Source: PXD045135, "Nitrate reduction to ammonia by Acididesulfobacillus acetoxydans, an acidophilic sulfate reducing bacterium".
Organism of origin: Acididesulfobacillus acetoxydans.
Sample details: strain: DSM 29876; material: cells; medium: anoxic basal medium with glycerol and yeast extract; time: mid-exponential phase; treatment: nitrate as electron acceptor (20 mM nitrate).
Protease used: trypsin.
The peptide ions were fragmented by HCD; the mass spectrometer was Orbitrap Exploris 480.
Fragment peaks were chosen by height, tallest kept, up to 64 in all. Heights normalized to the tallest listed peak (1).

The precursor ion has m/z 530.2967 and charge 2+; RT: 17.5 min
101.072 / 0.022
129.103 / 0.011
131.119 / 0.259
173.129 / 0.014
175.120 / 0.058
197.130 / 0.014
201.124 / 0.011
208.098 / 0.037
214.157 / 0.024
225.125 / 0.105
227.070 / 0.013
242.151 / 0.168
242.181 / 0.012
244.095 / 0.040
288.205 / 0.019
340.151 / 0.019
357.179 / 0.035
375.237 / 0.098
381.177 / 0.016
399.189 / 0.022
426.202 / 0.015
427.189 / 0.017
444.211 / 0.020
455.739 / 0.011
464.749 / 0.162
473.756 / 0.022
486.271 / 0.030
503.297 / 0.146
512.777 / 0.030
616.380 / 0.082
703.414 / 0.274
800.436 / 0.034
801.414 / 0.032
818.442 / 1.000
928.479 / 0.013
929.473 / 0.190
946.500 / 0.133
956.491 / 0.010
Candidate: LQDSLQSLR
Probability: 99%
Formula: C44H78N14O16
Calculated monoisotopic mass: 1058.5720 Da
Precursor mass error: +6.4 ppm
Matched intensity: 86%
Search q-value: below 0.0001
Species: Acididesulfobacillus acetoxydans
Neutral mass: 1058.579 Da
Residues the ladder does not order: none
Fragment ions:
101.072 / 0.022 [imm(Q)]
129.103 / 0.011 [?]
131.119 / 0.259 [?]
173.129 / 0.014 [int(SL-CO)]
175.120 / 0.058 [y1]
197.130 / 0.014 [?]
201.124 / 0.011 [int(SL)]
208.098 / 0.037 [?]
214.157 / 0.024 [a2]
225.125 / 0.105 [b2-NH3]
227.070 / 0.013 [?]
242.151 / 0.168 [b2]
242.181 / 0.012 [?]
244.095 / 0.040 [int(QD)]
288.205 / 0.019 [y2]
340.151 / 0.019 [b3-NH3]
357.179 / 0.035 [b3]
375.237 / 0.098 [y3]
381.177 / 0.016 [?]
399.189 / 0.022 [?]
426.202 / 0.015 [b4-H2O]
427.189 / 0.017 [b4-NH3]
444.211 / 0.020 [b4]
455.739 / 0.011 [?]
464.749 / 0.162 [y8-H2O²⁺]
473.756 / 0.022 [y8²⁺]
486.271 / 0.030 [y4-NH3]
503.297 / 0.146 [y4]
512.777 / 0.030 [?]
616.380 / 0.082 [y5]
703.414 / 0.274 [y6]
800.436 / 0.034 [y7-H2O]
801.414 / 0.032 [y7-NH3]
818.442 / 1.000 [y7]
928.479 / 0.013 [?]
929.473 / 0.190 [y8-NH3]
946.500 / 0.133 [y8]
956.491 / 0.010 [?]